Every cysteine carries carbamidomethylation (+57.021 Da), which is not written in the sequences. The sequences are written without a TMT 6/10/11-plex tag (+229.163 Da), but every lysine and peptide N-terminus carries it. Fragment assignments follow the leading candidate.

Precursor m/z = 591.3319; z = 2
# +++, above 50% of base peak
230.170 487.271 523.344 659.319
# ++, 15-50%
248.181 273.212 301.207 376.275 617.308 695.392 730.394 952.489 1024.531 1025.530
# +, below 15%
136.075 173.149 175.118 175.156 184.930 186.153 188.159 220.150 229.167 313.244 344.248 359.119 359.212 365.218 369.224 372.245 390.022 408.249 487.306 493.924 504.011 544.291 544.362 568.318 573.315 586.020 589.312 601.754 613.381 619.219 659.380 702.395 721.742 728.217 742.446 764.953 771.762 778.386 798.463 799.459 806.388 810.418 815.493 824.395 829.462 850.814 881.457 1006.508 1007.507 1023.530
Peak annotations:
y1 376.275
y2 523.344
y4 695.392
y5 810.418
y6 881.457
b1 301.207
b2 372.245
b3 487.271
b4 544.291
b5 659.319
b6 806.388
a1 273.212
a2 344.248
ADGD internal 359.119
intact tag 230.170
Proposed peptides:
1. AADGDFK: near certain
Modifications: only the fixed ones
Share of listed intensity explained: 58%
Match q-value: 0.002
Source protein: Galectin-1 (LGALS1, P09382)
Position in protein: 122-128
Protein's organism: Homo sapiens

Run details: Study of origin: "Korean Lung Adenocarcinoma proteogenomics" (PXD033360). The sample was taken from Homo sapiens. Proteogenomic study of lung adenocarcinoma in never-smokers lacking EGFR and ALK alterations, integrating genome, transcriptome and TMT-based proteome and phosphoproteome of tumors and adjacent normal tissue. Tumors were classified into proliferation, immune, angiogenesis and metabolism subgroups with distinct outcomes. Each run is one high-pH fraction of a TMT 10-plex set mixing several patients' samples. The sample: material: lung tissue; clinical group: never-smoker lung adenocarcinoma without EGFR or ALK alteration; extract: tryptic peptides, high-pH reversed-phase fraction, global proteome; fraction: 5. The proteins underwent trypsin digestion. The fragmentation method was HCD, and the measurements were made on Q Exactive.